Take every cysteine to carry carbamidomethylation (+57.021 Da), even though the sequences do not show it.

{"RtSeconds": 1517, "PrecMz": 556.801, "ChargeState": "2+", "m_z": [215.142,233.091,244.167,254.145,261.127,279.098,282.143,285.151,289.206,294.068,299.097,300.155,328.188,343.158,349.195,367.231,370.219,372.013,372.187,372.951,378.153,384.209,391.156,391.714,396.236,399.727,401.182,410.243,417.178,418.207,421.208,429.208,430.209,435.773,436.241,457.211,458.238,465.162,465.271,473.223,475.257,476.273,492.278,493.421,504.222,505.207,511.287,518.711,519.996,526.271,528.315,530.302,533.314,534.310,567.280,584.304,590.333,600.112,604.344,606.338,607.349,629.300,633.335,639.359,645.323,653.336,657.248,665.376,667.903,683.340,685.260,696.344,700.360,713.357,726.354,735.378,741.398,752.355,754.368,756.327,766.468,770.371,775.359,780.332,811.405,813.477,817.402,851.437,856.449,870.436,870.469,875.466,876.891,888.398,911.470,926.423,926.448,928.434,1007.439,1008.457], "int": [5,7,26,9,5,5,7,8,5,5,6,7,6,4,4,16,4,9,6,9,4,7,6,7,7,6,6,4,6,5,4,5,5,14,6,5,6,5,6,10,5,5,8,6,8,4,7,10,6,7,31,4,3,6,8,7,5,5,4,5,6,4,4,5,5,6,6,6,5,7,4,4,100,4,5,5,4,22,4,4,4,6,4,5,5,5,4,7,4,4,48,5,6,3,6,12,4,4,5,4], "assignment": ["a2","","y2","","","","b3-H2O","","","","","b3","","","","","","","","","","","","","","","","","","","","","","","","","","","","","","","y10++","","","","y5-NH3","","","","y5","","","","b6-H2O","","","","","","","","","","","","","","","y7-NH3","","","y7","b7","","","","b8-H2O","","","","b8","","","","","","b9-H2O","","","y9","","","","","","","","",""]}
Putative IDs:
- ELGIGDQGVPK (confidence 99%)
PTMs: none
Molecular formula: C48H81N13O17
Backbone bonds with an ion: 8 of 10
Species: Brucella abortus
Neutral mass: 1111.587 Da

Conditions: Sampled organism(s): Brucella abortus. Conditions of this sample: material: cell lysate; extract: Strep-tag affinity pull-down of MpcA (MagStrep XT beads). Digestion was done with trypsin. The mass spectrometer was timsTOF Pro.